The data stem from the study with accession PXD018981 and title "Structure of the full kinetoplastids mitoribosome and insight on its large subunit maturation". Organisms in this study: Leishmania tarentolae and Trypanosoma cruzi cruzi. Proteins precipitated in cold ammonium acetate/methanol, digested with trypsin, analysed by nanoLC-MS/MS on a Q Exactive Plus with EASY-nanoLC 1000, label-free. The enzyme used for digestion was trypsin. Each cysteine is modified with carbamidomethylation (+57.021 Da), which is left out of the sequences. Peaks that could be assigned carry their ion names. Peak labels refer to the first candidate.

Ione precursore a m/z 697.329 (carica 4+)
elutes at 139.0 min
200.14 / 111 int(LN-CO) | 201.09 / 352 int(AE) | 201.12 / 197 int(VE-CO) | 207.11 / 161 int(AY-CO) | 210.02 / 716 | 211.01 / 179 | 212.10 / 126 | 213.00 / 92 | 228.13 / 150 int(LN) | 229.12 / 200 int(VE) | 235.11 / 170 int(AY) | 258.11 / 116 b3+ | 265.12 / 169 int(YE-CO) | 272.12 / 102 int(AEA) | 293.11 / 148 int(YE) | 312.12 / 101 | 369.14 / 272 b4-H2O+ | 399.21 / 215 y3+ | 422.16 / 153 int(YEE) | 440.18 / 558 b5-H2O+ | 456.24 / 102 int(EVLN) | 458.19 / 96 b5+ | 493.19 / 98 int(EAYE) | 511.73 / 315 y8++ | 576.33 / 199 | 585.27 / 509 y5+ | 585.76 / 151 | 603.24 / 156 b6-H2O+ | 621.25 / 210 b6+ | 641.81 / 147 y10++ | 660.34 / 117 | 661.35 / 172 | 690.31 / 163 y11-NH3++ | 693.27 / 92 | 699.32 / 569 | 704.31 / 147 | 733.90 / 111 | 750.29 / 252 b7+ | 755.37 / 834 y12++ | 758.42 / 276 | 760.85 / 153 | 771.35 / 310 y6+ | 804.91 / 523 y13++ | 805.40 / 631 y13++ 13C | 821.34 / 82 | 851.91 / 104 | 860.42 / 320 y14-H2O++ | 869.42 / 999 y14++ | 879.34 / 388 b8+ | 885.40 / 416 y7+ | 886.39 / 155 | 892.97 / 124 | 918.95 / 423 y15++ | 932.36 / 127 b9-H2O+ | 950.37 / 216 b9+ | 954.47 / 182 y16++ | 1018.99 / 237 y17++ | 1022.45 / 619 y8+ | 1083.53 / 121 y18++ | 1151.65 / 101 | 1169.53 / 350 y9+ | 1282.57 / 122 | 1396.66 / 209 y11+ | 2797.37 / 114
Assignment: EGAEAYEEAVEVLNLFHNWGESHR
ID confidence: 99%
Elemental formula: C123H176N34O41
Matched intensity: 75%
Order not fixed by the main ion series: E1-A3, E4-A5, G20-E21, S22-R24